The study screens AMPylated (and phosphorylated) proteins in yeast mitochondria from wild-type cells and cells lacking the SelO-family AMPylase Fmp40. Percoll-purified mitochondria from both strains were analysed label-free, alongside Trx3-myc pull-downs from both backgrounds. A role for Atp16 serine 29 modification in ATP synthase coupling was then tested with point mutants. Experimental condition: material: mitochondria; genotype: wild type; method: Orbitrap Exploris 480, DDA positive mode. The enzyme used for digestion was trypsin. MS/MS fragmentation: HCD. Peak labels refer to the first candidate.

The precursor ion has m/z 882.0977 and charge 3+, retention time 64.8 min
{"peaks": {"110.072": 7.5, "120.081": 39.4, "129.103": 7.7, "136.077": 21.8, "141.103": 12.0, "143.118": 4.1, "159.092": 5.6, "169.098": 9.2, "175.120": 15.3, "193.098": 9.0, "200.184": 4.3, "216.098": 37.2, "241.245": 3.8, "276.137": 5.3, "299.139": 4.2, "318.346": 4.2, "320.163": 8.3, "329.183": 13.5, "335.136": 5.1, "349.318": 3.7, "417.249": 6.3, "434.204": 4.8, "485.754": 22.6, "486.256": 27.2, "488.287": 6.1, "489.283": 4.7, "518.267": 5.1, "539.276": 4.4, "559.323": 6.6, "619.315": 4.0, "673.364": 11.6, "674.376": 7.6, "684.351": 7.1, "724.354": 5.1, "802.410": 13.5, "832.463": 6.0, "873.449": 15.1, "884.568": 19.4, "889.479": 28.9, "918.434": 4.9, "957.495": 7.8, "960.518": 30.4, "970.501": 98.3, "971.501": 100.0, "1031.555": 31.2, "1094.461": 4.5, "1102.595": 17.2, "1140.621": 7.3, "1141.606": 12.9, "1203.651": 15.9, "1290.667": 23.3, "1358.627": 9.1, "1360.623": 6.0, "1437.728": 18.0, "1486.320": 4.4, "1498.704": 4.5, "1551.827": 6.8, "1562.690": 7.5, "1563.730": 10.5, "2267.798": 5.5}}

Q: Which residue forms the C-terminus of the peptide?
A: Arginine, written R.

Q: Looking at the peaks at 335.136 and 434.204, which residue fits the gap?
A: Gap 99.068: valine (V), residue mass 99.068.

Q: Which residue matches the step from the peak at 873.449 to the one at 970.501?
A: The gap comes to 97.052. The residue that fits is proline (P), residue mass 97.053.

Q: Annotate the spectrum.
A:
175.120: y1 +R
417.249: y3 +IE
488.287: y4 +A
559.323: y5 +A
673.364: y6 +N
802.410: y7 +E
873.449: y8 +A
970.501: y9 +P
485.754: y9++
335.136: b3 +GYN
434.204: b4 +V
684.351: b6 +IH
193.098: a2
276.137: int(AFG)
110.072: imm. H
120.081: imm. F
136.077: imm. Y
159.092: imm. W
486.256: y9++ isotope
971.501: y9 isotope

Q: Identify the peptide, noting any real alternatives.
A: GYNVIHPM[Oxidation]GWDAFGLPAENAAIER 99%

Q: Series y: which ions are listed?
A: y1, y3, y4, y5, y6, y7, y8 and y9.

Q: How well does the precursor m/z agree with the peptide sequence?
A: The error is +6.5 ppm, given a calculated m/z of 882.0919.

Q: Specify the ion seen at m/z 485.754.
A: You are looking at y9++ at m/z 485.754, which corresponds to the last 9 residues (PAENAAIER), charge 2+.

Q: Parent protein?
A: Leucine--tRNA ligase, mitochondrial (NAM2, P11325), residues 84 to 107.